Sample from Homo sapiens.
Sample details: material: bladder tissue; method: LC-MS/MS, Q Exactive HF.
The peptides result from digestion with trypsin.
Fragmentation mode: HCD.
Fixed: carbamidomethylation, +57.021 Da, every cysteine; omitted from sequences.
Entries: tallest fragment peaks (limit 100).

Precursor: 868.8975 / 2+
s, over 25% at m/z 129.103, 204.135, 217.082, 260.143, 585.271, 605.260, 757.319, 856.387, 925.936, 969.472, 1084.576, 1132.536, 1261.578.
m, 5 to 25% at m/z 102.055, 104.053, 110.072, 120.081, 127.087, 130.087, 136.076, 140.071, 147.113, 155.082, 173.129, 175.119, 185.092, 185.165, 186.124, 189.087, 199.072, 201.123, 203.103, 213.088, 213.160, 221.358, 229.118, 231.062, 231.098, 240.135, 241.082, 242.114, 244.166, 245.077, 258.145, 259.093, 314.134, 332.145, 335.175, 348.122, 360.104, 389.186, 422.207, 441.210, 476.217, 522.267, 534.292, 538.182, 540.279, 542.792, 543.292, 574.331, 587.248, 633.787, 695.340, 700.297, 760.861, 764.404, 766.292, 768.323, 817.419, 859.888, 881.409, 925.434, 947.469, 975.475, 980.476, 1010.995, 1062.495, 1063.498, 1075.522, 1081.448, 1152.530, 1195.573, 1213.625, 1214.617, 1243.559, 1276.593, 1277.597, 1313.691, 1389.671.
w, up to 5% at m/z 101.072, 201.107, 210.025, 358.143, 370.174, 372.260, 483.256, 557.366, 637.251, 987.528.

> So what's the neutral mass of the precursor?
Result 1735.780 Da; calc: (m/z − 1.00728) × 2.

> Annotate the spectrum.
y1: 147.11
y2: 204.14
y3: 335.18
y4: 422.21
y5: 585.27
y6: 700.30
y7: 757.32
y8: 856.39
y9: 969.47
y10: 1132.54
y11: 1261.58
y12: 1389.67
y12++: 695.34
y13++: 760.86
b2: 217.08
b3: 348.12
b4: 476.22
b5: 605.26
b6: 768.32
b7: 881.41
b7++: 441.21
b8: 980.48
b10: 1152.53
y1-H2O: 129.10
y1-NH3: 130.09
y2-H2O: 186.12
y11-H2O: 1243.56
b2-H2O: 199.07
b5-H2O: 587.25
a2: 189.09
prec-H2O++: 859.89
int. LV-CO: 185.17
int. LV: 213.16
int. KE-H2O: 240.14
int. KE: 258.15
int. MK: 260.14
int. EMK: 389.19
int. KEYL: 534.29
imm E: 102.06
imm M: 104.05
imm Y: 136.08

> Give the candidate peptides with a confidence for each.
SEMKEYLVGDYSMGK (prob. 0.99)

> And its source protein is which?
Brefeldin A-inhibited guanine nucleotide-exchange protein 3 (ARFGEF3, Q5TH69), residues 1312 to 1326.

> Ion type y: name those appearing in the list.
y1, y2, y3, y4, y5, y6, y7, y8, y9, y10, y11, y12 and y13.

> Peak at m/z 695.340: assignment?
The annotation at m/z 695.340 is y12++, which stands for the last 12 residues (KEYLVGDYSMGK), charge 2+.